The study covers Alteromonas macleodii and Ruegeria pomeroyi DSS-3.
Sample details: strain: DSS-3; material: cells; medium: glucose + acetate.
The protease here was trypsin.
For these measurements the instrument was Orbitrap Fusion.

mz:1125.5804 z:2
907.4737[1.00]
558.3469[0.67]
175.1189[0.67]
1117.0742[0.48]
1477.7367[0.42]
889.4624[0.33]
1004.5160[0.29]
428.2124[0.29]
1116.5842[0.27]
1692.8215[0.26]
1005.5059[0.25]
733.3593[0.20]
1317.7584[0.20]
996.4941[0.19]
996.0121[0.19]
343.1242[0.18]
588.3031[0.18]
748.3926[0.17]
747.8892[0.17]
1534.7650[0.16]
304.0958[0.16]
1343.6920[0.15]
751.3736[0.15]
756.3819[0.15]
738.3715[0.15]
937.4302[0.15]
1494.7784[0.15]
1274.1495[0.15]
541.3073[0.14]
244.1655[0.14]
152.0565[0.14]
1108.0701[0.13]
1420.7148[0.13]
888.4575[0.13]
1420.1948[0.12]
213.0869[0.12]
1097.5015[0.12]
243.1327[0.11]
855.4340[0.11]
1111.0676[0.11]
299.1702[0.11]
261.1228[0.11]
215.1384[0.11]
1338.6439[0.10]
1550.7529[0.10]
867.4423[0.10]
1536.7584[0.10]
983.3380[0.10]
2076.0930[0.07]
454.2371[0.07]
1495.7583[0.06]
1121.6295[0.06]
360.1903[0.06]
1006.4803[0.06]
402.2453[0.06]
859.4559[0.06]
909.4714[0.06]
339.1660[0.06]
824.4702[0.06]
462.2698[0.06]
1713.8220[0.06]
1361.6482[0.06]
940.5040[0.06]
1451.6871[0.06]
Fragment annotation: 175.1189 is y1, 558.3469 is y4, 907.4737 is y7, 1494.7784 is y12, 747.8892 is y12^2+, 855.4340 is y15^2+, 940.5040 is y17^2+, 1004.5160 is y18^2+, 243.1327 is b2, 428.2124 is b4, 541.3073 is b5, 756.3819 is b8, 1343.6920 is b13, 1692.8215 is b16, 889.4624 is y7-H2O, 1477.7367 is y12-NH3, 996.0121 is y18-NH3^2+, 738.3715 is b8-H2O, 215.1384 is a2, 1116.5842 is p-H2O^2+, 1117.0742 is p-NH3^2+, 261.1228 is int(PY), 299.1702 is int(QGI), 360.1903 is int(PYV), 588.3031 is int(PYVLD), 748.3926 is y12^2+ 13C
Potential peptides:
1. LEQGIGSAPYVLDSFDINRR (0.90)
Molecular formula: C99H156N28O32
Calculated mass: 2249.1440 Da
Precursor error: +1.0 ppm
Cleavages seen: 8 of 19
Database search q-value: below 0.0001
Protein: Oligopeptide/dipeptide uptake family ABC transporter, periplasmic substrate-binding protein (yejA, Q5LMM6)
Observed mass: 2249.146 Da
Order not shown by the fragments: L1-E2, G6-A8, P9-D13, S14-D16, I17-R19